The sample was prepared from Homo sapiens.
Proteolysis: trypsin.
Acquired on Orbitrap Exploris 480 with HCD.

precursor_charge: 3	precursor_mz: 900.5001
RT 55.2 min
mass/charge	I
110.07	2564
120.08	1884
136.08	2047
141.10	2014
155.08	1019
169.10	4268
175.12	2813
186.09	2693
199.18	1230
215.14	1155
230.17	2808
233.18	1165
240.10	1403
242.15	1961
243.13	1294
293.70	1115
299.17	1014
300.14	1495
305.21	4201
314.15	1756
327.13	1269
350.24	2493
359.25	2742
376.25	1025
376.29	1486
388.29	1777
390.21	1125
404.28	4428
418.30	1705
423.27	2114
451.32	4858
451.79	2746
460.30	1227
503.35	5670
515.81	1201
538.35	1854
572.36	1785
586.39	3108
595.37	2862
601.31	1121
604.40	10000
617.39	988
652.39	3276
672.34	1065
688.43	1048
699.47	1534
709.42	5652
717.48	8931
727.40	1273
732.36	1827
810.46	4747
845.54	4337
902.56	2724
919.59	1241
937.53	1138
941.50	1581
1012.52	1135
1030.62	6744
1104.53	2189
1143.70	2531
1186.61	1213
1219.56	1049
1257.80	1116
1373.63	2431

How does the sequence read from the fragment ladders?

A neutral mass of 2698.478 Da follows from the precursor at m/z 900.5001 with charge 3+.

y series from the C-terminal end, starting value H2O + H+ (19.018):
y1 451.32: +432.30 = K(+304.21)
y2 538.35: +87.03 = S
y3 595.37: +57.02 = G
y4 652.39: +57.02 = G
y5 709.42: +57.03 = G
y6 810.46: +101.04 = T
y7 941.50: +131.04 = M
y(n) 1186.61: +245.11 = a stretch that the mass alone does not identify
From the final y ion to the whole peptide (MH+): 1512.88 = a stretch that the mass alone does not identify

The b series is read from the N-terminus and starts from a proton (1.007):
b1 404.28: +403.27 = V with the terminal +304.21
b2 503.35: +99.07 = V
b3 604.40: +101.05 = T
b4 717.48: +113.08 = L/I
b5 845.54: +128.06 = Q
b6 902.56: +57.02 = G
b7 1030.62: +128.06 = Q
b8 1143.70: +113.08 = L/I

From b 1143.70, y 1186.61 and the neutral mass: 370.18 = a stretch that the mass alone does not identify

Sequence with mass gaps: (+304.21)-VVTLQGQL[370.18 Da][245.11 Da]MTGGGSK(+304.21). Leu and Ile weigh the same, so both are written L.

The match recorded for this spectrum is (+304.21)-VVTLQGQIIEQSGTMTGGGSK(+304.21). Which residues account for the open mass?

370.18 Da is IEQ, whose residues add up to 370.185.
245.11 Da is SGT, whose residues add up to 245.101.
Peptide mass: 2698.482 Da (calculated).

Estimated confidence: 99%
Labelled peaks:
186.09	internal QG
215.14	internal TL
242.15	internal LQ
243.13	internal IE
299.17	internal LQG
305.21	cleaved tag
314.15	internal QGQ
376.29	a1
404.28	b1
451.32	y1
503.35	b2
538.35	y2
586.39	b3-H2O
595.37	y3
604.40	b3
652.39	y4
699.47	b4-H2O
709.42	y5
717.48	b4
810.46	y6
845.54	b5
902.56	b6
941.50	y7
1030.62	b7
1143.70	b8
1186.61	y10